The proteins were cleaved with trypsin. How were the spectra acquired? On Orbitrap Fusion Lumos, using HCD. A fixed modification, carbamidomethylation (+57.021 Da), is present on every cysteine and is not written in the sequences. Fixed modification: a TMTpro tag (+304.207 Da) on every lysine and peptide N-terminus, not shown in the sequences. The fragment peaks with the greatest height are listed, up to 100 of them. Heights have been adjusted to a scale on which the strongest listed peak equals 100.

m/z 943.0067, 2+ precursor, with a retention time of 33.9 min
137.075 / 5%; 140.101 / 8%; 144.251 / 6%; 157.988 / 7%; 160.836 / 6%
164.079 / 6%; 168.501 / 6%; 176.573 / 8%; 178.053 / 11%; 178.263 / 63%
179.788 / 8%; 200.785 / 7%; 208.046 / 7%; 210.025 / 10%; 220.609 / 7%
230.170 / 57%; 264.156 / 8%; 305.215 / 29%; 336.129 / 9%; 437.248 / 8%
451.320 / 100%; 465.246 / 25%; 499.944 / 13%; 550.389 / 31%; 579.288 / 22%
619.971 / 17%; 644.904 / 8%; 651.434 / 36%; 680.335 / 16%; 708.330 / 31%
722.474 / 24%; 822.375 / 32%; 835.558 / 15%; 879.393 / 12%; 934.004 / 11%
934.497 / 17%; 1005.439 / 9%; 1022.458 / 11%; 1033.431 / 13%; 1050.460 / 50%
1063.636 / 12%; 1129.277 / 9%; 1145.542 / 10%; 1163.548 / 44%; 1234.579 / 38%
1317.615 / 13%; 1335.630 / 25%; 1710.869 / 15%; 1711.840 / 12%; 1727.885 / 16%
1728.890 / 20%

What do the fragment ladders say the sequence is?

Converting the precursor at m/z 943.0067 (2+) to neutral mass gives 1883.999 Da.

In the y series, reading runs from the C-terminus and begins at water plus a proton (19.018):
y1 451.320: +432.302 = K(+304.21)
y2 550.389: +99.069 = V
y3 651.434: +101.045 = T
y4 722.474: +71.040 = A
y5 835.558: +113.084 = L/I
y? 1063.636: +228.078 = a gap consistent with M + P, or N + N
What remains between the final y ion and the whole peptide (MH+)? 821.37 = an unresolved gap

b ladder (N-terminus first), start = proton (1.007):
b1 465.246: +464.239 = C(+57.02) with the terminal +304.21
b2 579.288: +114.042 = N
b3 708.330: +129.042 = E
b4 822.375: +114.045 = N
b5 879.393: +57.018 = G
b7 1050.460: +171.067 = a gap consistent with G + N
b8 1163.548: +113.088 = L/I
b9 1234.579: +71.031 = A
b10 1335.630: +101.051 = T
Taking water and the last b ion from MH+ leaves 531.37 = a gap consistent with K(+304.21) + V

Result: CNENG[171.067]LATVK, incomplete where a mass is shown. L = Leu or Ile.

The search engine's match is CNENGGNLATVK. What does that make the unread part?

171.067 = GN (calculated 171.064)
Peptide mass: 1884.002 Da (calculated).

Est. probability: 99%
Fragment ions:
451.320 → y1
1050.460 → b7
1163.548 → b8
1234.579 → b9
651.434 → y3
822.375 → b4
550.389 → y2
708.330 → b3
305.215 → tag ion
465.246 → b1
1335.630 → b10
722.474 → y4
579.288 → b2
934.497 → prec-NH3(2+)
680.335 → a3
835.558 → y5
1033.431 → b7-NH3
1317.615 → b10-H2O
879.393 → b5
1063.636 → y8
934.004 → prec-H2O(2+)
1022.458 → a7
1145.542 → b8-H2O
437.248 → a1